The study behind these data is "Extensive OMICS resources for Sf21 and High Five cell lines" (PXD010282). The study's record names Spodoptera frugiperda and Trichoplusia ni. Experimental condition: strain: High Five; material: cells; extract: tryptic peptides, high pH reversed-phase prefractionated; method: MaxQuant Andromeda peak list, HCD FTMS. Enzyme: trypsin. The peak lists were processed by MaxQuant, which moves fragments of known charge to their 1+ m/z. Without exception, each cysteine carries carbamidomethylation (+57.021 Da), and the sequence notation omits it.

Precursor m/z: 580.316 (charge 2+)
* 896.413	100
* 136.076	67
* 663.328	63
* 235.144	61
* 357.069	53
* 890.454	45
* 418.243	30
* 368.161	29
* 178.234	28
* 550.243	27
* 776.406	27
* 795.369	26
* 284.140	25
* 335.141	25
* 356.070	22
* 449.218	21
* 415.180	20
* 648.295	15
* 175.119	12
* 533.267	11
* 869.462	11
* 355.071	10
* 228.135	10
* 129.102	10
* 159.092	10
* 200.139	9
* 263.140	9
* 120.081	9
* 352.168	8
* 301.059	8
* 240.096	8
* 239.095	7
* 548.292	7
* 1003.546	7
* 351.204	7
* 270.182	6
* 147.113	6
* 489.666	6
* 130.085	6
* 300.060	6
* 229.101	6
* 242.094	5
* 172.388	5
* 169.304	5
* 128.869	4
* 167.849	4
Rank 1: GVINIITCNR
Estimated confidence: secure
Molecular formula: C48H86N16O15S | Monoisotopic mass: 1158.6179 Da | Bonds covered: 6 of 9 | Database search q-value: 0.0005 | Protein match: Succinate-semialdehyde dehydrogenase, mitochondrial (LOC113497954, A0A7E5VZ48) | Observed mass: 1158.617 Da
Fragment ions:
| m/z | ion |
|---|---|
| 175.119 | y1 +R |
| 550.243 | y4 +TCN |
| 663.328 | y5 +I |
| 776.406 | y6 +I |
| 890.454 | y7 +N |
| 1003.546 | y8 +I |
| 270.182 | b3 +GVI |
| 129.102 | a2 |